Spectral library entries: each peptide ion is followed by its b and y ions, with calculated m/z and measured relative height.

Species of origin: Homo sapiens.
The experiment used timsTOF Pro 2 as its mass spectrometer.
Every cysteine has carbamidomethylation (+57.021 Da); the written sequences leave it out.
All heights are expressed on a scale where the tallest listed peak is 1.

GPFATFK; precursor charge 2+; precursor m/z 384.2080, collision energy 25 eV
	710.387; 0.166 (y6)
	613.334; 1.000 (y5)
	466.266; 0.600 (y4)
	395.229; 0.324 (y3)
	373.187; 0.248 (b4)
	302.150; 0.386 (b3)
	294.181; 0.600 (y2)

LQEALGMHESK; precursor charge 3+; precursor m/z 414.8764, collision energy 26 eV
	872.429; 0.213 (y8)
	801.392; 0.260 (y7)
	688.308; 1.000 (y6)
	631.287; 0.519 (y5)
	565.269; 0.251 (y10²⁺)
	501.240; 0.106 (y9²⁺)
	500.246; 0.630 (y4)
	436.718; 0.234 (y8²⁺)
	401.200; 0.123 (y7²⁺)
	371.193; 0.140 (b3)
	363.187; 0.187 (y3)
	344.658; 0.268 (y6²⁺)

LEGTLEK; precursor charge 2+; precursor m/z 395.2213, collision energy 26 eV
	676.351; 0.439 (y6)
	547.309; 1.000 (y5)
	490.287; 0.531 (y4)
	401.203; 0.245 (b4)
	389.239; 0.500 (y3)
	300.155; 0.541 (b3)
	276.155; 0.398 (y2)
	243.134; 0.990 (b2)

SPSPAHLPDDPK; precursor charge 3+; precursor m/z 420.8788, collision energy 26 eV
	821.415; 0.118 (y7)
	690.357; 0.353 (b7)
	684.356; 0.108 (y6)
	577.273; 0.402 (b6)
	571.272; 0.569 (y5)
	538.772; 0.323 (y10²⁺)
	509.235; 0.441 (b10²⁺)
	495.256; 0.539 (y9²⁺)
	474.219; 0.676 (y4)
	440.214; 0.304 (b5)
	411.211; 0.206 (y7²⁺)
	394.208; 0.245 (b8²⁺)
	369.177; 0.353 (b4)
	359.193; 0.529 (y3)
	289.140; 0.490 (b6²⁺)
	272.124; 0.569 (b3)
	244.166; 1.000 (y2)

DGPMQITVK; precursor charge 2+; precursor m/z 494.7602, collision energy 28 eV
	719.412; 1.000 (y6)
	642.292; 0.351 (b6)
	588.372; 0.702 (y5)
	529.208; 0.649 (b5)
	460.313; 0.807 (y4)

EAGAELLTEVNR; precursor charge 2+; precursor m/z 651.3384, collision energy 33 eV
	1101.590; 0.118 (y10)
	1044.568; 0.103 (y9)
	973.531; 0.069 (y8)
	844.489; 0.250 (y7)
	731.405; 0.598 (y6)
	684.356; 0.137 (b7)
	618.321; 1.000 (y5)
	571.272; 0.118 (b6)
	517.273; 0.255 (y4)
	458.188; 0.255 (b5)
	388.230; 0.294 (y3)
	329.146; 0.353 (b4)
	289.162; 0.265 (y2)
	258.108; 0.172 (b3)

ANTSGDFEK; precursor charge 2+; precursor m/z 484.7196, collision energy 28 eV
	897.395; 0.140 (y8)
	822.326; 0.453 (b8)
	783.352; 1.000 (y7)
	682.304; 0.651 (y6)
	595.272; 0.582 (y5)
	538.251; 0.314 (y4)
	431.188; 0.709 (b5)
	423.224; 0.814 (y3)
	287.135; 0.651 (b3)
	276.155; 0.756 (y2)

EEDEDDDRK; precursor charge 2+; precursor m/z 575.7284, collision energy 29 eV
	1004.344; 0.351 (b8)
	892.364; 0.740 (y7)
	777.337; 0.584 (y6)
	648.295; 1.000 (y5)
	533.268; 0.520 (y4)
	503.162; 0.299 (b4)
	418.241; 0.299 (y3)
	374.119; 0.390 (b3)
	303.214; 0.390 (y2)
	259.092; 0.143 (b2)

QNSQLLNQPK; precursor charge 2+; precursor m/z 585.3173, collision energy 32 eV
	927.526; 0.328 (y8)
	712.435; 0.821 (y6)
	599.351; 0.358 (y5)
	486.267; 0.925 (y4)
	330.141; 1.000 (b3)
	244.166; 0.642 (y2)

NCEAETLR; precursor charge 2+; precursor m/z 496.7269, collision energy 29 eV
	878.404; 0.415 (y7)
	718.373; 0.768 (y6)
	589.330; 0.988 (y5)
	518.293; 0.439 (y4)
	404.123; 0.378 (b3)
	389.251; 1.000 (y3)
	288.203; 0.756 (y2)
	275.081; 0.146 (b2)

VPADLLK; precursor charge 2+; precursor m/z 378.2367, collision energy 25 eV
	656.398; 0.889 (y6)
	559.345; 0.741 (y5)
	488.308; 1.000 (y4)
	373.281; 0.389 (y3)
	260.197; 0.426 (y2)

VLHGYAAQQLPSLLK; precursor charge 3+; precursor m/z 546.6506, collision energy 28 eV
	840.436; 0.315 (b8)
	713.396; 0.644 (y13²⁺)
	712.378; 0.521 (b7)
	670.450; 0.521 (y6)
	641.341; 0.548 (b6)
	616.356; 1.000 (y11²⁺)
	570.303; 0.616 (b5)
	557.366; 0.315 (y5)
	460.313; 0.151 (y4)
	420.722; 0.753 (b8²⁺)
	407.240; 0.548 (b4)
	373.281; 0.288 (y3)

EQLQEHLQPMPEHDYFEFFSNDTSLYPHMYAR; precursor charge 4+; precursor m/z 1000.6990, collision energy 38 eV
	1150.010; 0.691 (b18²⁺)
	1137.551; 0.382 (y9)
	1076.476; 0.397 (b17²⁺)
	1062.978; 0.162 (y17²⁺)
	1050.519; 0.544 (y8)
	1011.954; 0.353 (b16²⁺)
	1006.495; 0.353 (b8)
	938.420; 0.574 (b15²⁺)
	937.435; 0.824 (y7)
	878.437; 0.868 (b7)
	799.375; 0.603 (b13²⁺)
	777.854; 0.353 (y13²⁺)
	774.372; 1.000 (y6)
	730.846; 0.500 (b12²⁺)
	628.294; 0.515 (b5)
	619.803; 0.868 (y10²⁺)
	569.279; 0.897 (y9²⁺)
	540.260; 0.662 (y4)
	503.751; 0.750 (b8²⁺)
	469.221; 0.647 (y7²⁺)
	409.219; 0.765 (y3)
	387.689; 0.779 (y6²⁺)